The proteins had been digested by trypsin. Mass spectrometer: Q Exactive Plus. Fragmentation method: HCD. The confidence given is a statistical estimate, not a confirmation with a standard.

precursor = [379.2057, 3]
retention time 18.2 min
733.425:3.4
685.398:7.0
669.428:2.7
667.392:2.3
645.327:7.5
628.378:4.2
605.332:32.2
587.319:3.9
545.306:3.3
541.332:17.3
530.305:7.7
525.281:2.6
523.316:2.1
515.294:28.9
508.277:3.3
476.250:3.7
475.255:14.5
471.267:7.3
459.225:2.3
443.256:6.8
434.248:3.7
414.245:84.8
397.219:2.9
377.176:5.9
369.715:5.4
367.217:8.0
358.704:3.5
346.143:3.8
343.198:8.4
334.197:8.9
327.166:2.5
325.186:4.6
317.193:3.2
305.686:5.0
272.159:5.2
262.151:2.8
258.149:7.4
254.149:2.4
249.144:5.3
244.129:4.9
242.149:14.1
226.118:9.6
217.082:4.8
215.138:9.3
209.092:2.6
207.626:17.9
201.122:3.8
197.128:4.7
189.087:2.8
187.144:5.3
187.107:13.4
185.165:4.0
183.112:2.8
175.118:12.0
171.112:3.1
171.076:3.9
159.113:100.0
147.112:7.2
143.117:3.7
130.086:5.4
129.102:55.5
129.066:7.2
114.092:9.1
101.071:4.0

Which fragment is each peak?
- 147.112: y1
- 508.277: y4
- 605.332: y5
- 733.425: y6
- 367.217: y6++
- 475.255: y8++
- 187.107: b2
- 129.102: y1-H2O
- 130.086: y1-NH3
- 541.332: y5-CH4SO
- 587.319: y5-H2O
- 669.428: y6-CH4SO
- 358.704: y6-NH3++
- 443.256: y8-CH4SO++
- 159.113: a2
- 346.143: int. PTM(ox)
- 459.225: int. PTM(ox)I

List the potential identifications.
SVTDKPTM(ox)IK
Est. probability: 0.99

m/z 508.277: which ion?
m/z 508.277, ion y4, the last 4 residues (TMIK), charge 1+.

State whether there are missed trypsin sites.
No site was missed.